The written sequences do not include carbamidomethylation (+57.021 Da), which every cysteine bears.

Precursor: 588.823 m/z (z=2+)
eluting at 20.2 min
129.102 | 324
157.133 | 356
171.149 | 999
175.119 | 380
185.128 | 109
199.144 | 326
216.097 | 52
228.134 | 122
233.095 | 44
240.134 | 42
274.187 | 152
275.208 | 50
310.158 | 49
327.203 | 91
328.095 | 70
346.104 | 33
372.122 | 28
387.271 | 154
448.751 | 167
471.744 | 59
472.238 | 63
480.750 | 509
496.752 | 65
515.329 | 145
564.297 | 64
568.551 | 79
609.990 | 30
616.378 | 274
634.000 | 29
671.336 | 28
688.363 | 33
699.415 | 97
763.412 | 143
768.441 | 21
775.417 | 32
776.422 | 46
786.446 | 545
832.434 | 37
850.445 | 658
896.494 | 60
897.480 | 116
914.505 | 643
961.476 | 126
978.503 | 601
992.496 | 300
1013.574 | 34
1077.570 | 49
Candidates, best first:
1) VVQSM[+15.9949]TQLVR (99%)
PTMs: oxidation on M5 | Intensity explained: 73% | Bonds covered: 9 of 9 | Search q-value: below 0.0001 | Protein: (E3-independent) E2 ubiquitin-conjugating enzyme (UBE2O, Q9C0C9) | Position in protein: 1108-1117 | Organism: Homo sapiens | Observed mass: 1175.631 Da | Stretches of unproven order: none
Fragment ions: a(2) at 171.15, y(7) at 850.45, y(8)-CH4SO at 914.51, y(8) at 978.50, y(7)-CH4SO at 786.45, y(8)-H2O++ at 480.75, y(1) at 175.12, b(2) at 199.14, y(5) at 616.38, y(3) at 387.27, y(2) at 274.19, y(4) at 515.33, y(6) at 763.41, y(8)-NH3 at 961.48, internal-VQ at 228.13, y(6)-CH4SO at 699.42, b(3) at 327.20, internal-QS at 216.10, y(9) at 1077.57, y(7)-H2O at 832.43, y(9)-CH4SO at 1013.57

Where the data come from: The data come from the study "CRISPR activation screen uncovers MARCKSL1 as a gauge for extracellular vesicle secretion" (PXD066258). The sample was taken from Homo sapiens. Proteolysis: trypsin. Fragmentation method: HCD.